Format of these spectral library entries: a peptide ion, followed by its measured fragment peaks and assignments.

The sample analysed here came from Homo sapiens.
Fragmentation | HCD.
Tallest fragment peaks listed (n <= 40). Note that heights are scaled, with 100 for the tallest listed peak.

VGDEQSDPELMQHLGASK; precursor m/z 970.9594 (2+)
112.112 : 8
129.103 : 8 a2
129.139 : 15
234.146 : 14 y2
240.098 : 8 int(EQ-18)
245.078 : 16 int(DE)
249.124 : 10
258.108 : 9 int(EQ)
272.124 : 20 b3
277.120 : 13
302.101 : 11 int(GDE)
305.183 : 9 y3
331.126 : 7 int(QSD)
362.205 : 42 y4
373.135 : 8 int(DEQ)
383.159 : 11 b4-18
401.168 : 16 b4
418.194 : 11
430.157 : 13 int(GDEQ)
475.288 : 23 y5
512.202 : 7 b5-17
529.228 : 18 b5
605.819 : 8 y11^2+
606.319 : 9 y11^2+ isotope
612.349 : 29 y6
616.259 : 7 b6
713.274 : 16 b7-18
731.287 : 56 b7
740.407 : 15 y7
762.868 : 7
849.431 : 9
871.453 : 25 y8
890.520 : 8
921.921 : 7
962.460 : 18
984.530 : 12 y9
1192.614 : 7 y11-18
1210.630 : 100 y11
1325.653 : 16 y12
1412.697 : 24 y13
Confidence: firm

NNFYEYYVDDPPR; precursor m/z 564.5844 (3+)
119.050 : 4
120.081 : 3 imm F
136.076 : 56 imm Y
175.120 : 16 y1
184.073 : 2
185.117 : 3 y3^2+
212.067 : 3 b2-17
215.104 : 3 int(VD)
229.094 : 9 b2
235.145 : 4
255.146 : 2 y2-17
272.173 : 4 y2
283.145 : 3 int(FY-28)
293.114 : 4 int(YE)
299.140 : 2
311.140 : 2 int(FY)
347.136 : 2
351.215 : 6 y3-18
352.197 : 4 y3-17
359.136 : 3 b3-17
369.226 : 100 y3
376.163 : 11 b3
440.184 : 2 int(FYE)
456.178 : 3 int(YEY)
477.179 : 2
484.253 : 7 y4
494.205 : 4
522.200 : 2 b4-17
539.227 : 3 b4
599.281 : 17 y5
634.218 : 3
651.244 : 4 b5-17
668.267 : 5 b5
698.349 : 10 y6
769.288 : 2
786.310 : 3
797.282 : 3
814.308 : 3 b6-17
831.333 : 4 b6
861.413 : 2 y7
Confidence: firm